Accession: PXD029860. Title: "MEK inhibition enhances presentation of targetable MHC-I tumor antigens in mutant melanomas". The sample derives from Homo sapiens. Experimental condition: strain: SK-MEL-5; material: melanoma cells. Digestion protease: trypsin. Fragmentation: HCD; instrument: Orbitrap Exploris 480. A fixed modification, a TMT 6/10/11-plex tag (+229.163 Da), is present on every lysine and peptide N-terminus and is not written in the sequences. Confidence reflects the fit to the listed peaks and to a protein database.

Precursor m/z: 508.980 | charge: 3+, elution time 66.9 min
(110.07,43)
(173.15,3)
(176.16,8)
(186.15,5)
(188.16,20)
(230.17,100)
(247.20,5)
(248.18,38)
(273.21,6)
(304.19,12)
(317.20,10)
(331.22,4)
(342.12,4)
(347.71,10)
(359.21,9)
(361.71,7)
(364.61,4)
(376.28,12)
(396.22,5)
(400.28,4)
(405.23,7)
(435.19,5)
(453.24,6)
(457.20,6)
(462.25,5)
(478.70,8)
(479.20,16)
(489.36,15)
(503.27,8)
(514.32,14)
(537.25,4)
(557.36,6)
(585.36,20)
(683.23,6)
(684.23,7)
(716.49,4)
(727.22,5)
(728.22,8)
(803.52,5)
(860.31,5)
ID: AVNAHSNILK
P(correct): 0.99
PTMs: only the fixed ones | Elemental formula: C62[13C]8H119N17[15N]2O18 | Calculated monoisotopic mass: 1523.9190 Da | Protein: MICOS complex subunit MIC60 (IMMT, Q16891) | Species: Homo sapiens | Measured neutral mass: 1523.918 Da | Specificity: one end was not made by the enzyme | Order not fixed by the main ion series: A1-V2
Matched peaks: 376.28: y1, 489.36: y2, 716.49: y4, 803.52: y5, 400.28: b2, 514.32: b3, 585.36: b4, 361.71: b5^2, 405.23: b6^2, 462.25: b7^2, 396.22: b6-18^2, 453.24: b7-18^2, 273.21: a1, 557.36: a4, 110.07: imm(H), 230.17: tag ion